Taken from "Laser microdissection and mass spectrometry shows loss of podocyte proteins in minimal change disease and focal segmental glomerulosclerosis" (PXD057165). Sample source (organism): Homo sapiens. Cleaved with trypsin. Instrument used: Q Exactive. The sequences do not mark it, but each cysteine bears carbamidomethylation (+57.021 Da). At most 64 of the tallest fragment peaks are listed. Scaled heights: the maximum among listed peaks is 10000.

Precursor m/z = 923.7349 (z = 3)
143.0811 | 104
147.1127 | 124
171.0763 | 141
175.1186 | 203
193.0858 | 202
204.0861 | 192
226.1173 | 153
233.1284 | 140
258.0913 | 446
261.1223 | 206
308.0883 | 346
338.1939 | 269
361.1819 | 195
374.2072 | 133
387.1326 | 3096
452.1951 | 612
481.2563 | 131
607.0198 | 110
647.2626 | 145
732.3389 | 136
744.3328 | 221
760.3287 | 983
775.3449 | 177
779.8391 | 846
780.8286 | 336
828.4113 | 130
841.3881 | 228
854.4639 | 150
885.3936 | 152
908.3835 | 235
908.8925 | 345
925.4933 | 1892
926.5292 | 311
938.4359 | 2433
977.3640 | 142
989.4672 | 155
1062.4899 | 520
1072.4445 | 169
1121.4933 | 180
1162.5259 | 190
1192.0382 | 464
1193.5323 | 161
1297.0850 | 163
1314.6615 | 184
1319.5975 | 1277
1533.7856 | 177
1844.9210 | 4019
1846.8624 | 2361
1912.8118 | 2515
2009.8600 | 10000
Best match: CPEPYLPPPCPPEHCPPPPCQDK (90%)
Calculated mass: 2768.1855 Da
Precursor error: -1.0 ppm
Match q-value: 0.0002
Species: Homo sapiens
Identified fragments: 147.1127 [y1], 233.1284 [int PY-CO], 258.0913 [b2], 261.1223 [int PY], 374.2072 [int PYL], 387.1326 [b3], 452.1951 [int PPPC], 732.3389 [a6], 744.3328 [y6], 760.3287 [b6], 779.8391 [y13++], 841.3881 [y7], 908.3835 [y15++], 908.8925 [y15++ isotope], 938.4359 [y8], 1192.0382 [y20++], 1912.8118 [y16], 2009.8600 [y17]